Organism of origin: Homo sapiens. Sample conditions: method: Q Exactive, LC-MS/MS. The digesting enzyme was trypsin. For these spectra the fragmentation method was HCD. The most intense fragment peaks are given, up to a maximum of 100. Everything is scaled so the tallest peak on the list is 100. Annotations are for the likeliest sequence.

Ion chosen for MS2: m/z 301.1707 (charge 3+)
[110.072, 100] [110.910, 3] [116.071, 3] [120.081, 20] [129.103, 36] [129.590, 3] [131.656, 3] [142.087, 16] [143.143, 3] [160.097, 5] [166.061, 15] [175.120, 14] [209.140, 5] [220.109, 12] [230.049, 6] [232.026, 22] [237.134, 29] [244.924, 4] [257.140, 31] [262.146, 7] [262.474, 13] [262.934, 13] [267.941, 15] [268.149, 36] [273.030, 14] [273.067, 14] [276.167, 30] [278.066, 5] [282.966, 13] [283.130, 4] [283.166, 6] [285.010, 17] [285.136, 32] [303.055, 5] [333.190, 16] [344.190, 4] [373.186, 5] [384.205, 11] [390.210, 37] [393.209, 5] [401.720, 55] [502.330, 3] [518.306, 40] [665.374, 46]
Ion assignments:
| m/z | ion |
|---|---|
| 175.120 | y1 +R |
| 276.167 | y2 +T |
| 390.210 | y3 +N |
| 518.306 | y4 +K |
| 665.374 | y5 +F |
| 333.190 | y5++ |
| 401.720 | y6++ +H |
| 268.149 | y6+++ |
| 237.134 | b2 +VH |
| 384.205 | b3 +F |
| 373.186 | y3-NH3 |
| 393.209 | y6-NH3++ |
| 209.140 | a2 |
| 257.140 | HF-CO internal |
| 285.136 | HF internal |
| 110.072 | imm. H |
| 120.081 | imm. F |
Top candidate: VHFKNTR
Match confidence: 0.99
PTMs: none
Calculated monoisotopic mass: 900.4930 Da
Mass error: -3.0 ppm
Protein: Large ribosomal subunit protein uL22 (RPL17, P18621)
Species: Homo sapiens
Measured neutral mass: 900.490 Da